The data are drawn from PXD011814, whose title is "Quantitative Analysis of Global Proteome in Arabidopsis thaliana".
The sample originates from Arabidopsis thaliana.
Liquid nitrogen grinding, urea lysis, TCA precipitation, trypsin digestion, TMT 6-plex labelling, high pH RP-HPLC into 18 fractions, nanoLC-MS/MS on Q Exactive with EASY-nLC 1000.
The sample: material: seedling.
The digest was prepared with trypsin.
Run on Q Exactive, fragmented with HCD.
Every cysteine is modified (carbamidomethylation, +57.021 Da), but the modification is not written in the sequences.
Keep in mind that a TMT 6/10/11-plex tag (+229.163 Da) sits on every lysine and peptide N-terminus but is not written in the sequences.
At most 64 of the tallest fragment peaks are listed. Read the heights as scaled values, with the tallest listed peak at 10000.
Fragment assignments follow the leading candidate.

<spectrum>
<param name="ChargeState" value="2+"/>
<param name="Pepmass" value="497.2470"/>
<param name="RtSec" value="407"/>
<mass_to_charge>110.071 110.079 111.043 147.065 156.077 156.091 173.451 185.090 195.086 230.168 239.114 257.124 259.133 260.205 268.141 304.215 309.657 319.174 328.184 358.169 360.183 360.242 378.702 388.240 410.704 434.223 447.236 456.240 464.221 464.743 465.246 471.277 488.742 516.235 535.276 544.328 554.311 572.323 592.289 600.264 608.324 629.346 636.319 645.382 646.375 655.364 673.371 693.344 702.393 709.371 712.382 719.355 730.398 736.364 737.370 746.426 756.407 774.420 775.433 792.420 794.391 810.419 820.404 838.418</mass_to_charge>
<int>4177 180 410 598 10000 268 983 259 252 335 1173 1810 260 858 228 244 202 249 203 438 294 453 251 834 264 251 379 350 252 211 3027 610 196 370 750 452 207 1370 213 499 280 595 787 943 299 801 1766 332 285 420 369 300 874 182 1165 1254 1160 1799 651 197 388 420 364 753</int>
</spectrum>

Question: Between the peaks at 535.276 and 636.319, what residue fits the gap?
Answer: The spacing comes out at 101.043. That corresponds to threonine (T), residue mass 101.048.

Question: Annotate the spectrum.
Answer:
110.07 → imm(H)
156.08 → y1
230.17 → intact tag
239.11 → y2-H2O
257.12 → y2
358.17 → y3
360.24 → a2
388.24 → b2
465.25 → p-CH4SO++
471.28 → b3-CH4SO
535.28 → b3
572.32 → b4-CH4SO
608.32 → a4
636.32 → b4
673.37 → b5-CH4SO
709.37 → a5
719.36 → b5-H2O
737.37 → b5
774.42 → b6-CH4SO
810.42 → a6
820.40 → b6-H2O
838.42 → b6

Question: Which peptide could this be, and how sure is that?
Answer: GTM[Oxidation]TTTH
Probability: 98%
Also possible: none

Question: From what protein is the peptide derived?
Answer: Glyceraldehyde-3-phosphate dehydrogenase GAPA1, chloroplastic (GAPA1, P25856), residues 234 to 240; it is shared, with other genes numbering 6.

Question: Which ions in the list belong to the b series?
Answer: b2, b3, b4, b5 and b6.